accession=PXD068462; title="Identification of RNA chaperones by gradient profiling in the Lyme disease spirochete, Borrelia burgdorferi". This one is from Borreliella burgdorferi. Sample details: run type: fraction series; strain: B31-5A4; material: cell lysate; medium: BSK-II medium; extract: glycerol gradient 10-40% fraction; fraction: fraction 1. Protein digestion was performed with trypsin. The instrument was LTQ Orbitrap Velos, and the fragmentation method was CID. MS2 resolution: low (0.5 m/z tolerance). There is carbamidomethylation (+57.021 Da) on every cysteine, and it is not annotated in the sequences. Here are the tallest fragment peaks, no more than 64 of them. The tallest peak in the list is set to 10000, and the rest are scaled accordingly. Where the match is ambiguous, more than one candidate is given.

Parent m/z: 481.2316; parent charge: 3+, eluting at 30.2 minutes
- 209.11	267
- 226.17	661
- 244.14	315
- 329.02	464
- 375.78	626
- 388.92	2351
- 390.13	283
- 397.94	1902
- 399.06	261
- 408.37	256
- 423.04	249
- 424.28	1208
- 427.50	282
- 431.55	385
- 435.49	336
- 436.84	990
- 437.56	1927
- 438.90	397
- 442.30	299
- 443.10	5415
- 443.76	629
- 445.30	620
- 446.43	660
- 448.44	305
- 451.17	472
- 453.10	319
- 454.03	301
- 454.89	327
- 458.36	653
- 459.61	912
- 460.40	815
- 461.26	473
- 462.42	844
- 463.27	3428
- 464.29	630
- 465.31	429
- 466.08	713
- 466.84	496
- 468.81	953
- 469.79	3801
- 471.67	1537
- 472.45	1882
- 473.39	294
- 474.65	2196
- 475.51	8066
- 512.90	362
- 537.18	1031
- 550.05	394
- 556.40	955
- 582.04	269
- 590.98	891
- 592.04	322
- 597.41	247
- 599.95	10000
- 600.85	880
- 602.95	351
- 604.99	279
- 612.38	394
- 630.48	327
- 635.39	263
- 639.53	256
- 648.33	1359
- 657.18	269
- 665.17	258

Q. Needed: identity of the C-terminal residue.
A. Lysine (K).

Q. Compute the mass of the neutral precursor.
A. With 1.00728 as the proton mass, (m/z − 1.00728) × 3 = 1440.673 Da.

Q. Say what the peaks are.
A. y4 (537.18) | y6^2+ +EK (397.94) | y7^2+ +E (462.42) | y9^2+ +ST (556.40) | y10^2+ +S (599.95) | y11^3+ +K (443.10) | b2 +DK (244.14) | y10-18^2+ (590.98) | b6 or b11^2+ (648.33) | p-18^3+ (475.51)

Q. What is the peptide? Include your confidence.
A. DKSSTEEKFNEK (confidence 99%)